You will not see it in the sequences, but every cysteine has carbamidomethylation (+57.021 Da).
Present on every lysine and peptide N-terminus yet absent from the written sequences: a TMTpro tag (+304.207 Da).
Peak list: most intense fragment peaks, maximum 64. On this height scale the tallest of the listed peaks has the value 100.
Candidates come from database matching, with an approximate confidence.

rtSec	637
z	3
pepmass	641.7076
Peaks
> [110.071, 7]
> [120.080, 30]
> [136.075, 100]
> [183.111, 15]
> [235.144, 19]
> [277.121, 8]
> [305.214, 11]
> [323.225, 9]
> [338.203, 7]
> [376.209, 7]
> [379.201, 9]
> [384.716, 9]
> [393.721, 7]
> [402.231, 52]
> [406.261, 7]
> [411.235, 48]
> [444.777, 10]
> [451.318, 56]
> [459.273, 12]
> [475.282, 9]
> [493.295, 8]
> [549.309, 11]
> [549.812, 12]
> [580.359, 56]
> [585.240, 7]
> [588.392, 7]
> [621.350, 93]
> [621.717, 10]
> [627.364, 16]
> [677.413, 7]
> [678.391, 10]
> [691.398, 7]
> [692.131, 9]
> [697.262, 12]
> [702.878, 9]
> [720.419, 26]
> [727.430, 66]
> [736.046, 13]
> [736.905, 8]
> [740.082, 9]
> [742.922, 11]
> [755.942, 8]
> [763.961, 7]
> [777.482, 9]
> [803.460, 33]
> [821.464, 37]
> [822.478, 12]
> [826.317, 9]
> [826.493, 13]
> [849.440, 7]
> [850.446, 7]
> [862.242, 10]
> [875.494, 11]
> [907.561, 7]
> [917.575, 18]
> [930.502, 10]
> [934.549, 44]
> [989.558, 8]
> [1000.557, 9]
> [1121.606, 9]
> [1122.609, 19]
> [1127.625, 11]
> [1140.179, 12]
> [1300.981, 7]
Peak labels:
Imm-F 120.08
Imm-Y 136.08
whole tag 305.21
b1 406.26
y1 451.32
b2-H2O 475.28
b2 493.30
y2 580.36
b3 621.35
b4 720.42
y3 727.43
b5-H2O 803.46
b5 821.46
y4 826.49
b6 934.55
y5 989.56
Candidate: TSQVTLYVFEK
Confidence in the match: very high, 99%
Runners-up: nothing close
Elemental formula: C77[13C]14H145N15[15N]4O25
Error: -0.0 ppm
Share of listed intensity explained: 52%
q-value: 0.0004
Species: Homo sapiens
Precursor neutral mass: 1922.101 Da
Residues whose order the peaks leave open: none

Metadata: Biological source: Homo sapiens. Sample conditions: run type: fraction series; material: spinal cord tissue; extract: high-pH reversed-phase peptide fraction; fraction: 28. Proteolysis: trypsin. Mass spectrometer: Orbitrap Astral. Fragmentation method: HCD.